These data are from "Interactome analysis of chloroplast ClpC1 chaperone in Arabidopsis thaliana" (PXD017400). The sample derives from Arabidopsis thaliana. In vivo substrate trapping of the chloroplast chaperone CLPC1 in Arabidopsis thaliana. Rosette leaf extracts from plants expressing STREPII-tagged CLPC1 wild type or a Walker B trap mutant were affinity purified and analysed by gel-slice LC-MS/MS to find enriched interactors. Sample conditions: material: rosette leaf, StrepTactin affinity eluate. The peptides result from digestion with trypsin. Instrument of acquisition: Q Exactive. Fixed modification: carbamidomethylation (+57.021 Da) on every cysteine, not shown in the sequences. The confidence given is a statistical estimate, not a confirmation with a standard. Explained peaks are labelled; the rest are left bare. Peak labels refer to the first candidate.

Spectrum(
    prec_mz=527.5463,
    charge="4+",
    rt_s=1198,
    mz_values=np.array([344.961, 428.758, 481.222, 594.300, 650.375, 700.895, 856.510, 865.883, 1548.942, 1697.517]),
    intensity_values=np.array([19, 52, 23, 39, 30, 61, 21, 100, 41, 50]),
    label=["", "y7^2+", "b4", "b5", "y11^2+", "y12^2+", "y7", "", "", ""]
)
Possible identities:
  HQSQIITSLKDPDISIRR [90%]
Precursor mass error: +0.7 ppm | Matched intensity: 52% | Observed mass: 2106.156 Da | Order not shown by the fragments: H1-Q4, S8-D11, P12-R18